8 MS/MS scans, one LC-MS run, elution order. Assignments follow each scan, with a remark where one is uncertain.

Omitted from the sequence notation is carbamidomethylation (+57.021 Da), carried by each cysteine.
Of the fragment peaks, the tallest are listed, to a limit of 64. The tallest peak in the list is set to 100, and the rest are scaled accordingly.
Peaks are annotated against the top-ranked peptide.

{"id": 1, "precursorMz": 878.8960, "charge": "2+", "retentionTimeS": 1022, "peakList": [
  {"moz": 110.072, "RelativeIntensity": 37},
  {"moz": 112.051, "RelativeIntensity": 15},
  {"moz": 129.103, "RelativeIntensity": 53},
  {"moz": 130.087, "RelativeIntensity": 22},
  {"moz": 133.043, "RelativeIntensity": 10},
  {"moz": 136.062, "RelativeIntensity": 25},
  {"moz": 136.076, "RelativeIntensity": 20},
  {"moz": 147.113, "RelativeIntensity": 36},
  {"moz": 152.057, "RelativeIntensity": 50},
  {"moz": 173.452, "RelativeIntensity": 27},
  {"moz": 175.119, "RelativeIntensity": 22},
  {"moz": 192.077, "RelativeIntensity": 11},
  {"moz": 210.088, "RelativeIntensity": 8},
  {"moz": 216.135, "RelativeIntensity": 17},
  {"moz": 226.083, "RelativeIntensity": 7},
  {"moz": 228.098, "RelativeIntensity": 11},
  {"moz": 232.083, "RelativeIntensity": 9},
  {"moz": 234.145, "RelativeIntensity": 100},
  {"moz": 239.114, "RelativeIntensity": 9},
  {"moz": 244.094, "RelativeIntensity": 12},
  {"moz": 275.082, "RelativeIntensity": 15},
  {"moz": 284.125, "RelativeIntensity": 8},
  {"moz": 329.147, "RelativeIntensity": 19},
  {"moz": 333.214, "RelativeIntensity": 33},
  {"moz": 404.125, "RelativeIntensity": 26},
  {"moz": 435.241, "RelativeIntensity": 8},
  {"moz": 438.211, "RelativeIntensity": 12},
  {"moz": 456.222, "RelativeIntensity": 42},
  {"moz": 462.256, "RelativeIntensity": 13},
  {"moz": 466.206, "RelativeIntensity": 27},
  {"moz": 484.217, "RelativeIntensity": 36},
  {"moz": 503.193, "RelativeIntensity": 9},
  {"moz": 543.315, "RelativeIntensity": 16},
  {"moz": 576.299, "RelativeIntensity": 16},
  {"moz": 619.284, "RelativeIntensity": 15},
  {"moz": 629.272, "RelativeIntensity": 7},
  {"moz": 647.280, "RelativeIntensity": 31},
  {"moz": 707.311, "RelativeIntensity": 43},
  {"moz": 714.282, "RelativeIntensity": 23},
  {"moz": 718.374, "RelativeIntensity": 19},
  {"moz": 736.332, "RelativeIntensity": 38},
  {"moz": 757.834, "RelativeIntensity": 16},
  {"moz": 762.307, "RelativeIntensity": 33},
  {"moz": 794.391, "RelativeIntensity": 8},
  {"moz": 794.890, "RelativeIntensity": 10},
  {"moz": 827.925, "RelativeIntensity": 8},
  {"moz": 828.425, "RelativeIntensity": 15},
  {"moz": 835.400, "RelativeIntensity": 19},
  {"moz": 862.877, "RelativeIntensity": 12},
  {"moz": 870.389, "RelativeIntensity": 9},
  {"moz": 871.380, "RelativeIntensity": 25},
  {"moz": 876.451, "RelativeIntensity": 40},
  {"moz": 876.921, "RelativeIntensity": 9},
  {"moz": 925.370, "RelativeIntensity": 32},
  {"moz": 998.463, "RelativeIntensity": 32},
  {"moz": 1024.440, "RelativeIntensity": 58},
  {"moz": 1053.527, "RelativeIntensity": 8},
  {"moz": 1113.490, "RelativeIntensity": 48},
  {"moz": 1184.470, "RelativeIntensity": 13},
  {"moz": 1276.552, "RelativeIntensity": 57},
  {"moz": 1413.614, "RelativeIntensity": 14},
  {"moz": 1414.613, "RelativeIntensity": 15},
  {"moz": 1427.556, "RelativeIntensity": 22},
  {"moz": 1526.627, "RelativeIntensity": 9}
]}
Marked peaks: -
Plausible peptides: unidentified

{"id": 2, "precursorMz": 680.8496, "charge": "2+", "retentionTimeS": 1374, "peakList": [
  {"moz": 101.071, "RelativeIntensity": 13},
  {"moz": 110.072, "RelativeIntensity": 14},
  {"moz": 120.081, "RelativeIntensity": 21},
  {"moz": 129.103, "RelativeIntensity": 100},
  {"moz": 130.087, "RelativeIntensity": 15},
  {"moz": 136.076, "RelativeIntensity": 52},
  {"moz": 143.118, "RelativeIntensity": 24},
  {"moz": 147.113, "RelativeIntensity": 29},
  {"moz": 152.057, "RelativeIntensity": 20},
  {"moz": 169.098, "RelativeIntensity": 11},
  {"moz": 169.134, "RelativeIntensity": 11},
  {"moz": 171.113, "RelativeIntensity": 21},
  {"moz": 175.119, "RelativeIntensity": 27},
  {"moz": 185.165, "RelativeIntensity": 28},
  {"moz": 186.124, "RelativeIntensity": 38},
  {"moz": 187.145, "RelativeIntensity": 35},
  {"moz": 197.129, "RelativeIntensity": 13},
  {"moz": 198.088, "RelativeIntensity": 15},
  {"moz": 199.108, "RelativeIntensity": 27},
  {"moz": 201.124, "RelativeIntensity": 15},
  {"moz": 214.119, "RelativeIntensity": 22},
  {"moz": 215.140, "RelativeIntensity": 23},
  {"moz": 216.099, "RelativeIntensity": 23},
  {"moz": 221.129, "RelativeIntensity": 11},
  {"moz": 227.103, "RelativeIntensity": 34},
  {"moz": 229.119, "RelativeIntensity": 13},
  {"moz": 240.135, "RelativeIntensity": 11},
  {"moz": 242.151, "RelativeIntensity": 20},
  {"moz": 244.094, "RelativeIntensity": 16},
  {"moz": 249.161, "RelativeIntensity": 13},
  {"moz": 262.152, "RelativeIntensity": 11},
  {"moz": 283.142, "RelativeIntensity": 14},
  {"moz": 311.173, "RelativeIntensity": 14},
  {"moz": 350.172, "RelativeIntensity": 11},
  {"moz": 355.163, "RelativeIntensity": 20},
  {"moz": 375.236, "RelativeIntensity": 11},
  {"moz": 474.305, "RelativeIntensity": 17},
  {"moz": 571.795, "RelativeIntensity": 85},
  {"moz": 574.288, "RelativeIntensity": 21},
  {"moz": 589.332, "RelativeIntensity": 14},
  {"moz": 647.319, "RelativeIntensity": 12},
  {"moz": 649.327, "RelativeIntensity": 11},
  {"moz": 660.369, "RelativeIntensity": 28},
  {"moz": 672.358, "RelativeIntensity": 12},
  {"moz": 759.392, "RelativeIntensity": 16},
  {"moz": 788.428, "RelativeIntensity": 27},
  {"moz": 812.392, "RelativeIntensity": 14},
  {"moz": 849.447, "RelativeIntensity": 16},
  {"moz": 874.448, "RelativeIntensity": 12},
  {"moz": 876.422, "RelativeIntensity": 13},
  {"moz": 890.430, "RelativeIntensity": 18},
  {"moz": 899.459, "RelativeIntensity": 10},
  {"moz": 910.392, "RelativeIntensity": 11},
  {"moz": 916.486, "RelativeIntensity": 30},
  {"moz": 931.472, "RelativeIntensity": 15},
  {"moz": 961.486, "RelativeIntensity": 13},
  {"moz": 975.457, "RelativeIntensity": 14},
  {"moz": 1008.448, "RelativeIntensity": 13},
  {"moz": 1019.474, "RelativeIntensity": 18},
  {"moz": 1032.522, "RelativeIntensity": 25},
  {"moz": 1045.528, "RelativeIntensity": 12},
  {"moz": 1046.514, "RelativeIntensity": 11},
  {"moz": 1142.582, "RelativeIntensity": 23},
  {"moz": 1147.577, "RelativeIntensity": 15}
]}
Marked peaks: -
Plausible peptides: none found

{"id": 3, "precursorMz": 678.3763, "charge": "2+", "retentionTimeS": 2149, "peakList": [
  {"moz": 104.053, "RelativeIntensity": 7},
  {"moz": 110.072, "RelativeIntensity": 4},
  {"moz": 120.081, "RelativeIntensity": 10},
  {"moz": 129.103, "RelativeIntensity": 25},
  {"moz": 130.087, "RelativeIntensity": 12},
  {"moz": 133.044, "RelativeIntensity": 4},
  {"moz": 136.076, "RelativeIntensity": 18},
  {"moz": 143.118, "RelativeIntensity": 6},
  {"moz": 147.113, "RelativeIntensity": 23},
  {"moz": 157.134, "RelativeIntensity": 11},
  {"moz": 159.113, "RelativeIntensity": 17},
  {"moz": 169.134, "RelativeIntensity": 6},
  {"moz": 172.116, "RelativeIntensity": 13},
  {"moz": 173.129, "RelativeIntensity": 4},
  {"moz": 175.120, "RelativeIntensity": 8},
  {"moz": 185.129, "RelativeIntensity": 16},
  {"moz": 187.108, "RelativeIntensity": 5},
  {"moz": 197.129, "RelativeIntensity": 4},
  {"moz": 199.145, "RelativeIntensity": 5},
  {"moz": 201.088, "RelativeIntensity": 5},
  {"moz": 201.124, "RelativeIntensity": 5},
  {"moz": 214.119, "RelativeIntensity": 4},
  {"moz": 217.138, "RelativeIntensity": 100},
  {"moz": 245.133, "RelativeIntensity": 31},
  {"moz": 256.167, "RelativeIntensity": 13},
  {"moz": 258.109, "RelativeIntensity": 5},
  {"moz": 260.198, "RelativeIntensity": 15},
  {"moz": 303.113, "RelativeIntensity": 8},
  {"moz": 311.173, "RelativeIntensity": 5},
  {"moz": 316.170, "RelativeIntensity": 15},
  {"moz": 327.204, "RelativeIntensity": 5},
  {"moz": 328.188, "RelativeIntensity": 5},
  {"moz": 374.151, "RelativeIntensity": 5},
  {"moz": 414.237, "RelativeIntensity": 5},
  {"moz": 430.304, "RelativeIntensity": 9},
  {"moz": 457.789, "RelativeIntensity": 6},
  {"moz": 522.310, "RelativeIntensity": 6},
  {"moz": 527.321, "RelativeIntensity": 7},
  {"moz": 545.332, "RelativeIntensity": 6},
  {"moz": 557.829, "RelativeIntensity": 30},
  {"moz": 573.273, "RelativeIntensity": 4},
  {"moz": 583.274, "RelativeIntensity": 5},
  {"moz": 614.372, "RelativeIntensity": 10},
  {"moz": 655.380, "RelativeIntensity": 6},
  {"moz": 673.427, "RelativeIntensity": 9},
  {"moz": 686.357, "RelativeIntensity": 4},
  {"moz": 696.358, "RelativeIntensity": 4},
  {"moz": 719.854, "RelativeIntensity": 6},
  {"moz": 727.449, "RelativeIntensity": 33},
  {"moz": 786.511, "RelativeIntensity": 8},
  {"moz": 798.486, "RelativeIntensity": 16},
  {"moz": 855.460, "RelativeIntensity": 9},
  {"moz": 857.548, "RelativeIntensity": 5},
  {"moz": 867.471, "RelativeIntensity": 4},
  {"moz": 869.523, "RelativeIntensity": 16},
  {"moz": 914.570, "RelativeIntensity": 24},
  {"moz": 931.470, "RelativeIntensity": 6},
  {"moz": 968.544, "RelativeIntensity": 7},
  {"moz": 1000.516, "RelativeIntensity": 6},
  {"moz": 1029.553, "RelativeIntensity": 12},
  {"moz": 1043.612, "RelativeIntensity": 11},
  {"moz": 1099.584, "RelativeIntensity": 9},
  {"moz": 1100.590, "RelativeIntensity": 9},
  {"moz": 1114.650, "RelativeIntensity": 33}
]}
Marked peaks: -
Plausible peptides: unidentified

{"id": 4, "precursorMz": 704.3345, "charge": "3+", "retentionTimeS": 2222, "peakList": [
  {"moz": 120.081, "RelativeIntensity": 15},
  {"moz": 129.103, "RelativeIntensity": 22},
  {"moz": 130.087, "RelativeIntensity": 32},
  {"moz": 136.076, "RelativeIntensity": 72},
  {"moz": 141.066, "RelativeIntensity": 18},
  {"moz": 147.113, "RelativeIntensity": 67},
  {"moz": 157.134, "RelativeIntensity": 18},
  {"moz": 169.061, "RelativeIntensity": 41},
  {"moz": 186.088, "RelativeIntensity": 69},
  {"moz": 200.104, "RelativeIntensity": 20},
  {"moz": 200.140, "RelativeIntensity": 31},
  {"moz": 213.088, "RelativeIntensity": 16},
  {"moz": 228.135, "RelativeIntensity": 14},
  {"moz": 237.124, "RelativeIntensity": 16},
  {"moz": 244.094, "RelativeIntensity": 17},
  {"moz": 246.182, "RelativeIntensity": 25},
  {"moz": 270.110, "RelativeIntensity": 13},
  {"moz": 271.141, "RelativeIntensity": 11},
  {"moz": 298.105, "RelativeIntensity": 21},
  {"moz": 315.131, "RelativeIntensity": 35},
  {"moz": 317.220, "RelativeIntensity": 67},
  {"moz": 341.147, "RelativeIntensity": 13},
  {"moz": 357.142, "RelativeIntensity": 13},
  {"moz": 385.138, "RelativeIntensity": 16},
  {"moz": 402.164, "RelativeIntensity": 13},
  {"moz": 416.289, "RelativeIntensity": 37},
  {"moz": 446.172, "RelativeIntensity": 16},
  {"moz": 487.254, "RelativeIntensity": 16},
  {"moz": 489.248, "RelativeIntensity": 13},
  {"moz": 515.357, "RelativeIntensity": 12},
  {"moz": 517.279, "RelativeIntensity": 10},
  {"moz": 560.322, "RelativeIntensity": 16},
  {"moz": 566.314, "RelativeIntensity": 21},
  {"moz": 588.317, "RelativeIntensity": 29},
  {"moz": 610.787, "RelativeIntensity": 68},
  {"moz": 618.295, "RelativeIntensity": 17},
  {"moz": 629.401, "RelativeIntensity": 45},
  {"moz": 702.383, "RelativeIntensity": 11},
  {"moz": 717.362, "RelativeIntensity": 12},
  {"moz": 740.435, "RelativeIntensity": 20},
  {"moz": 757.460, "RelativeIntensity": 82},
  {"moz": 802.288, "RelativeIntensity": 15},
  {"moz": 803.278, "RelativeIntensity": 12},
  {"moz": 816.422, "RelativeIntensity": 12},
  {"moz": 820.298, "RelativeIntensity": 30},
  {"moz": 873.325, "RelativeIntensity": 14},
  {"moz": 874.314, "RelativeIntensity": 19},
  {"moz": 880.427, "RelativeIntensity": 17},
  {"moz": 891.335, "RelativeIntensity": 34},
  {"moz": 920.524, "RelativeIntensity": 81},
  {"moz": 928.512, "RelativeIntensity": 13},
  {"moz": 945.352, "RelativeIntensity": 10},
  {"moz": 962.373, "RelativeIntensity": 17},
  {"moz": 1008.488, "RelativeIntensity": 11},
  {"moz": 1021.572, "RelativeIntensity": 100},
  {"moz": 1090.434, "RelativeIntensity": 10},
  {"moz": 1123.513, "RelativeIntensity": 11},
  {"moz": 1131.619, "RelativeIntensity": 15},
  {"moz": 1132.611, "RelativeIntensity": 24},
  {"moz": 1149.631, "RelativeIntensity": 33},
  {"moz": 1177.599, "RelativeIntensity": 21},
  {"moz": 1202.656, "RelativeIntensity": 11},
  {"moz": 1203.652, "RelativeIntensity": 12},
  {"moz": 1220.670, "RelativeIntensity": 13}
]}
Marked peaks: -
Plausible peptides: none found

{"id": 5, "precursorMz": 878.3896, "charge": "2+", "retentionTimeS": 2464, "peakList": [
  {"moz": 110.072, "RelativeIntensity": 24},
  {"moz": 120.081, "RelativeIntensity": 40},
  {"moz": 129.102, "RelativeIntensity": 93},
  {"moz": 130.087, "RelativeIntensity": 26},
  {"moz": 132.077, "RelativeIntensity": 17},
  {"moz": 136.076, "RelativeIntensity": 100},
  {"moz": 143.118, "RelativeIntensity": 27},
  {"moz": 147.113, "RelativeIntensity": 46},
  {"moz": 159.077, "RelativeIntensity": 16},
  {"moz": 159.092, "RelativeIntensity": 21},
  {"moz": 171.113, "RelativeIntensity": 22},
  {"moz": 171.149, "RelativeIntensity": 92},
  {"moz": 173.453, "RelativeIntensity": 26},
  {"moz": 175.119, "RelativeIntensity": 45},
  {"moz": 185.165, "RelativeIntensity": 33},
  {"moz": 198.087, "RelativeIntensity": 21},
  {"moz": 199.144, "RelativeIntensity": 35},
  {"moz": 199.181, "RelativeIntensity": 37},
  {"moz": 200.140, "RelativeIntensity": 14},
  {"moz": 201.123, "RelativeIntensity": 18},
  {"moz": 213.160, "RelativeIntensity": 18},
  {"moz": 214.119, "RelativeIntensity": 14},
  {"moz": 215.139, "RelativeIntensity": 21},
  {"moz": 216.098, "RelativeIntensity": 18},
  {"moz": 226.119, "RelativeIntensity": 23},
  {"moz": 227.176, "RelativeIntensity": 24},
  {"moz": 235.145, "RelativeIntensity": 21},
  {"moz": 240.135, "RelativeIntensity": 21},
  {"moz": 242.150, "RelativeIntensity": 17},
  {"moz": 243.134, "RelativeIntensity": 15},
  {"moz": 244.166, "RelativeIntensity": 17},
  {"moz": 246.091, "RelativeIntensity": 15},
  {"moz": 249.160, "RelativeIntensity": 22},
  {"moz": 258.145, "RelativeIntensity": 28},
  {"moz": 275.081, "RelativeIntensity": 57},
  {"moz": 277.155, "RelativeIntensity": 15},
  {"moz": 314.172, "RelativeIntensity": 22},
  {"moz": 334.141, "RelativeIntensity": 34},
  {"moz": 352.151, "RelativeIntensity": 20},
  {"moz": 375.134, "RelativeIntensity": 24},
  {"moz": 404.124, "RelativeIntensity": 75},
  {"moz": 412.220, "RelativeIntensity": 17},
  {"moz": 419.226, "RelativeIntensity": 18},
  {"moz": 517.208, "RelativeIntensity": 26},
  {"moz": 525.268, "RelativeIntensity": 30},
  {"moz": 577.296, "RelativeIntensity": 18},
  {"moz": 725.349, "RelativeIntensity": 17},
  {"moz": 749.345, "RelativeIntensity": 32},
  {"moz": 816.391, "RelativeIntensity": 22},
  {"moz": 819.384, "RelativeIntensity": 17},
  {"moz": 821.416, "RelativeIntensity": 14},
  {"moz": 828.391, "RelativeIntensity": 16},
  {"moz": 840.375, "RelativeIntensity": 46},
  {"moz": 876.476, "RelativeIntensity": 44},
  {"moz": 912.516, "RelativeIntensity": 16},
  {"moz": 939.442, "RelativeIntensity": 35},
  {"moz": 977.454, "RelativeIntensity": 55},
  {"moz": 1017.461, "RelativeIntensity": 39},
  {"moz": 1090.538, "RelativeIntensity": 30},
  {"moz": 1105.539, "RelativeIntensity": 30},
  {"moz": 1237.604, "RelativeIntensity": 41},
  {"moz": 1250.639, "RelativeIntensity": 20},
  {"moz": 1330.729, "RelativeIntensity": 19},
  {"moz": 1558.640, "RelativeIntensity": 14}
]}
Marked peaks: -
Plausible peptides: none found

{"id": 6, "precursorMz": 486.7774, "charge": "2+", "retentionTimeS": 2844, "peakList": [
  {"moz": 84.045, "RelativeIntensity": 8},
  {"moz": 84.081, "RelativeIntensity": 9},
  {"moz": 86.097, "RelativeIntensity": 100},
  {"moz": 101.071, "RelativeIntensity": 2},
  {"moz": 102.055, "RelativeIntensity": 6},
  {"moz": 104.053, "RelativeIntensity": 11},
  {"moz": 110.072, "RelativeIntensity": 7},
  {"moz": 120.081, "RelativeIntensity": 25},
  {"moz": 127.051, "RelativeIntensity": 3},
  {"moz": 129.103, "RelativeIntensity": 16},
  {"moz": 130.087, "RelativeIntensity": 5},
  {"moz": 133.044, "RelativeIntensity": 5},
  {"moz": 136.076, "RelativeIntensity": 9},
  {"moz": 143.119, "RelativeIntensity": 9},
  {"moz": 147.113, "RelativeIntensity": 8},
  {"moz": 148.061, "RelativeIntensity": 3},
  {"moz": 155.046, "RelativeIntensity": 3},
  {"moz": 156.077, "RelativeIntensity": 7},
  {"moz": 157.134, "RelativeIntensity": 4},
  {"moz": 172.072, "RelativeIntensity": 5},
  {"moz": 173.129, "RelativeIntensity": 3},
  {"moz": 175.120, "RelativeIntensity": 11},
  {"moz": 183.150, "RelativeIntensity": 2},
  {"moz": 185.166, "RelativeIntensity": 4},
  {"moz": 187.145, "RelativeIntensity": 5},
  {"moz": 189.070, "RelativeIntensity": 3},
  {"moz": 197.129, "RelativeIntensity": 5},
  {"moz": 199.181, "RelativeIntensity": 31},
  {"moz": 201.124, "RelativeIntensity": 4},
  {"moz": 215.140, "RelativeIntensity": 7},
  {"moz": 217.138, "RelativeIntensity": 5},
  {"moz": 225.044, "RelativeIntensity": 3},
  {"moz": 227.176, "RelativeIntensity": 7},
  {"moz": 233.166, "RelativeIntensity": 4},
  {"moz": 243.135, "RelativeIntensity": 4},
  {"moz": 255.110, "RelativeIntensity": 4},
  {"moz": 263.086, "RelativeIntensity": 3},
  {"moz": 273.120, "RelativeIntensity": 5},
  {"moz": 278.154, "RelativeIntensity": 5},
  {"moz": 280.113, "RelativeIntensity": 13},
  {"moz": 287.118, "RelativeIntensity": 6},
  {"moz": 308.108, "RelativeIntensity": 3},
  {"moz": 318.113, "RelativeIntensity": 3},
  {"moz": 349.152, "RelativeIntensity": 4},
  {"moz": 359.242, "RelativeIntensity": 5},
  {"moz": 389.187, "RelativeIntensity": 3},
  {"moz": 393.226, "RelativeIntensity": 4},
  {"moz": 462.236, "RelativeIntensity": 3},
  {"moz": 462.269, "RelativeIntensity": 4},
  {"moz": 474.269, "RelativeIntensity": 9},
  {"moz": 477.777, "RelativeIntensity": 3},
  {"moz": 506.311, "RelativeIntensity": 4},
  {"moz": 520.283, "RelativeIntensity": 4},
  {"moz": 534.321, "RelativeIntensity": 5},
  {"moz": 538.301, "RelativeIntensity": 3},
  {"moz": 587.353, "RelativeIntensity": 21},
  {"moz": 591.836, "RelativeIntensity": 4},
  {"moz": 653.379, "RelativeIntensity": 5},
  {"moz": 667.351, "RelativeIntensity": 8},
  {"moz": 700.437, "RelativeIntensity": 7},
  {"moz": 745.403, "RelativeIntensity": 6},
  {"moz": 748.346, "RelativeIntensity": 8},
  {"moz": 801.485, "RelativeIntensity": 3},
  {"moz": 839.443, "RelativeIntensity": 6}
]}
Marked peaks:
y1 +R 175.12
y3 +AL 359.24
y4 +D 474.27
y5 +L 587.35
y6 +L 700.44
y7 +T 801.49
b2 +GN 172.07
b3 +T 273.12
b2-NH3 155.05
b3-H2O 255.11
precursor-H2O++ 477.78
imm. L/I 86.10
Plausible peptides:
1) GNTLLDALR [good, 95%]
Modifications: none
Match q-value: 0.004

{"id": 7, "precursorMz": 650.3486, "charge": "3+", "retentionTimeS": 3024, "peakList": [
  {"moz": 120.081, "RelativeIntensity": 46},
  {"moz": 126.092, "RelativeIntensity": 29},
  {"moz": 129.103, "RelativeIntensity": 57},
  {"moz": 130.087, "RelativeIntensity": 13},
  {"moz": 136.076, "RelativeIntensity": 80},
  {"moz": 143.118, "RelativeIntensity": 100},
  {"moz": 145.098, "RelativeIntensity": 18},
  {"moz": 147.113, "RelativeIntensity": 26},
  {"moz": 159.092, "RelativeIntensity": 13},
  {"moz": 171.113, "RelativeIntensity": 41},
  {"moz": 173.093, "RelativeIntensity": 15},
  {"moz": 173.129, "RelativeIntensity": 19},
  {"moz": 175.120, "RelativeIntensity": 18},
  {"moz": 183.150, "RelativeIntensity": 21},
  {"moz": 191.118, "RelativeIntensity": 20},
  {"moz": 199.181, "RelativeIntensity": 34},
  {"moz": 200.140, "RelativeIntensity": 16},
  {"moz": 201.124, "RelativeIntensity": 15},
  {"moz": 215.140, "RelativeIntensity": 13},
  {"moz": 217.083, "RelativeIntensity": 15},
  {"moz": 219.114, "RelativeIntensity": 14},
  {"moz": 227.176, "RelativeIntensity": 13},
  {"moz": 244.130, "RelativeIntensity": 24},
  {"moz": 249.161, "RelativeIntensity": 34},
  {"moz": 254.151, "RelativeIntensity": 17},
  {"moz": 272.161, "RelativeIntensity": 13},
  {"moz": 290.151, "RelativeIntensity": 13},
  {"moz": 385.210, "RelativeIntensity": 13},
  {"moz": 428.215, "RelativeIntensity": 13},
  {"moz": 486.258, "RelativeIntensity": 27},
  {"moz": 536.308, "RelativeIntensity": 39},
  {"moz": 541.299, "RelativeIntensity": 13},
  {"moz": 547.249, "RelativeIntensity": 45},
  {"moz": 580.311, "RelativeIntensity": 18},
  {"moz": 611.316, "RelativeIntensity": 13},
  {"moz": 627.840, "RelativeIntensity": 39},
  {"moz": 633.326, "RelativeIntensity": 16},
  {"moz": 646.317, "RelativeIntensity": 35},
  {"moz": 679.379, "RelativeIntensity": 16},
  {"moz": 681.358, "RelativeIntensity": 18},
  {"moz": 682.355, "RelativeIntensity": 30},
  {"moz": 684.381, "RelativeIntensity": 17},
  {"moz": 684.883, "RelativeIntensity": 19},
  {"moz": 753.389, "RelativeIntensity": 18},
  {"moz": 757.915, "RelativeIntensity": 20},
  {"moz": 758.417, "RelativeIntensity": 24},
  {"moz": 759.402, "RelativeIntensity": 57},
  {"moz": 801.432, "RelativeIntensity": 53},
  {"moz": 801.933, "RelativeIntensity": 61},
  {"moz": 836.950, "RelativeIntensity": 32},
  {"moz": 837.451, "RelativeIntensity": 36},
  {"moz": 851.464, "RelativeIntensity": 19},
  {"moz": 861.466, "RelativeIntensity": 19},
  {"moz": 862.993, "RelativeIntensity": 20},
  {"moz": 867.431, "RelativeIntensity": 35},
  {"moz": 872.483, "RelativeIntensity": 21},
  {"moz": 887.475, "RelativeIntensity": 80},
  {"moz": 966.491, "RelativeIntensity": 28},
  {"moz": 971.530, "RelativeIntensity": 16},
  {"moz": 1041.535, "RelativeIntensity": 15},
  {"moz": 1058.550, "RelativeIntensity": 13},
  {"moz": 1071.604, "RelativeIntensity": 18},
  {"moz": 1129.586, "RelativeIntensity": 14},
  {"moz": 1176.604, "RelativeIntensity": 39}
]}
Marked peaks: -
Plausible peptides: unknown
Several fragments fit a peptide of similar m/z: RIPEDAANLDGINYLSGK (3+), giving y1 147.11, b5 611.32, y6 681.36, b6 682.36, b7 753.39, y8 851.46, b8 867.43, y9 966.49

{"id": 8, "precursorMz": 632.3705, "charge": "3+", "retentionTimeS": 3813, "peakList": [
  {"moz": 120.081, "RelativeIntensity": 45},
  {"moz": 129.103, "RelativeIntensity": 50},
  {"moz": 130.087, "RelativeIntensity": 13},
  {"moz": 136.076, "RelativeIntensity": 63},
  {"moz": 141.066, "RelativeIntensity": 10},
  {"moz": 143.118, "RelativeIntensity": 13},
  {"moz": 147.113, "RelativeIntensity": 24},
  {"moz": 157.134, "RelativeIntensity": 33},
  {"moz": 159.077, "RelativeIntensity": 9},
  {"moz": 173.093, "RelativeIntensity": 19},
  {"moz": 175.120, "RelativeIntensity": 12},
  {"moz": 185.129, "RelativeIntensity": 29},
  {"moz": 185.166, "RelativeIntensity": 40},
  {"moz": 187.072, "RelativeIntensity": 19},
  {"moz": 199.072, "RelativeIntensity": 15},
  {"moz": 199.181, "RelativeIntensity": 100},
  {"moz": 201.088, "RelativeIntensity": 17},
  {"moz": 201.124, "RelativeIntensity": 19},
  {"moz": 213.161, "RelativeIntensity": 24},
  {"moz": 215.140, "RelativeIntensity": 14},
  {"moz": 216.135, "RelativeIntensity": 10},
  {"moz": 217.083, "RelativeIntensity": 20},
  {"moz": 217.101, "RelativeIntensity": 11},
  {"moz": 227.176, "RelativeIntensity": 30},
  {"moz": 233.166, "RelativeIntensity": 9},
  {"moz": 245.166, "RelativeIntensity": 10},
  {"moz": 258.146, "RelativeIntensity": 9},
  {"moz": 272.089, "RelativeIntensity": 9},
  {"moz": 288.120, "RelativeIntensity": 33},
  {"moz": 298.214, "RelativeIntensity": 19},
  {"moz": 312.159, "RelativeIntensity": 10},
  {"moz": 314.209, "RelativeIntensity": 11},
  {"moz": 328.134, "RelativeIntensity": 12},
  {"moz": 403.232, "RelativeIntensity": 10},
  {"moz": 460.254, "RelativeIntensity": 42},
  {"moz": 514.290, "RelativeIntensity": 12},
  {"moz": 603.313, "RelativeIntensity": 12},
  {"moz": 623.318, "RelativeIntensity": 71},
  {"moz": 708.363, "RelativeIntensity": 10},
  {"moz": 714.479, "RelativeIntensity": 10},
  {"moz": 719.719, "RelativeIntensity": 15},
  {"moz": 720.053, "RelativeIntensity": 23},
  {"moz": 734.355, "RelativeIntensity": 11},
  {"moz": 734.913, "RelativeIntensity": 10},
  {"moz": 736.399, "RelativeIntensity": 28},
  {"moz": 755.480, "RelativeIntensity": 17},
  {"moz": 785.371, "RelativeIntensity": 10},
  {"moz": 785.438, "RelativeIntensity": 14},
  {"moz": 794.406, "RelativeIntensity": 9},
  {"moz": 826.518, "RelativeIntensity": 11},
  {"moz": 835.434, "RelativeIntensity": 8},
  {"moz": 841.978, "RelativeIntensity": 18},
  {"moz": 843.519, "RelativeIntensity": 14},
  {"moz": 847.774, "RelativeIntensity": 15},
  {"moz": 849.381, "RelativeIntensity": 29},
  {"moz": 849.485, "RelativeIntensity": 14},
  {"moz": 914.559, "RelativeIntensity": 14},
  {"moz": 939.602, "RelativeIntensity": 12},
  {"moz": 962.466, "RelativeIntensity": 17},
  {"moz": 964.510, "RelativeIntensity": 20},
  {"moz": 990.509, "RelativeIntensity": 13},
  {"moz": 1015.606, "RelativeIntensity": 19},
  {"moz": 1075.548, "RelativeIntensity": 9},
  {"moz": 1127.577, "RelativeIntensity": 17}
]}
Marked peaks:
y1 +R 175.12
y6 755.48
y7 +A 826.52
y8 +L 939.60
y14++ 734.91
y15++ +T 785.44
y16++ +I 841.98
b2 +IV 213.16
a2 185.17
Plausible peptides:
1) IVITGSDGNVLAPLLEKR [good, 90%]
Modifications: none
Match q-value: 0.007

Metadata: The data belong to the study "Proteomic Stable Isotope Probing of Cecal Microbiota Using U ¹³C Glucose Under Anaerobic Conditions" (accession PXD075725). Sample details: organism: mouse cecal microbiota; treatment: 100% U-13C glucose labelling; medium: deoxygenated M9 medium with 0.3 g/L sodium thioglycolate; setting: anaerobic incubation. Proteins were proteolysed with trypsin. Which instrument and fragmentation? Orbitrap Fusion Lumos and HCD.